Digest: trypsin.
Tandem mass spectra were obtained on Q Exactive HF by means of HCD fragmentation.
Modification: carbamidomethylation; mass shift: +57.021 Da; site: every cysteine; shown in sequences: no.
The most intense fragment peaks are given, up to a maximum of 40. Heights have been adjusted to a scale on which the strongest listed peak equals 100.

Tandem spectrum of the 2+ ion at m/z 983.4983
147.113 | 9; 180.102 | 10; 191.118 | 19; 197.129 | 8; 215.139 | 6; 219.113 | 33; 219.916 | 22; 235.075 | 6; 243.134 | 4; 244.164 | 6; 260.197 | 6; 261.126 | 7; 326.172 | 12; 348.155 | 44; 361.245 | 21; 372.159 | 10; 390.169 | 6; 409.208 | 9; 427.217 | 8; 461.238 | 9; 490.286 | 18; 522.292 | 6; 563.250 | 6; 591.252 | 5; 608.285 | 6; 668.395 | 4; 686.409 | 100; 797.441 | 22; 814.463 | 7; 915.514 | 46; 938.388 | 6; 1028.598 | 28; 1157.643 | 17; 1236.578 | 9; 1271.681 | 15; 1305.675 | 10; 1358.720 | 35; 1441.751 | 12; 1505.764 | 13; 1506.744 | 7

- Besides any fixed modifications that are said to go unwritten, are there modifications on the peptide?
  Yes, the peptide is modified: oxidation on M5.

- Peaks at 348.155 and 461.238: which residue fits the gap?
  They sit 113.083 apart, and that matches leucine or isoleucine (L/I) (residue mass 113.084).

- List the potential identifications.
  1) FAELM[Oxidation]SNEITQPVETIK | 99%

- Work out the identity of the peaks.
  y6: 686.41
y8: 915.51
b3: 348.16
y12: 1358.72
b2: 219.11
y9: 1028.60
y7-NH3: 797.44
y3: 361.25
a2: 191.12
y4: 490.29
y10: 1157.64
y11: 1271.68
y13: 1505.76
y13-CH4SO: 1441.75
internal PVE: 326.17
internal ELM[Oxidation]-H2O: 372.16
y1: 147.11
b4: 461.24
internal PV: 197.13
internal PVET: 427.22
internal LM[Oxidation]: 261.13
y7: 814.46
y2: 260.20
internal ELM[Oxidation]: 390.17
b8: 938.39
internal M[Oxidation]S: 235.08
internal IT: 215.14
y6-H2O: 668.40
internal EL: 243.13

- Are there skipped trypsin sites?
  None.

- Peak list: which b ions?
  b2, b3, b4 and b8.

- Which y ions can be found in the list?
  y1, y2, y3, y4, y6, y7, y8, y9, y10, y11, y12 and y13.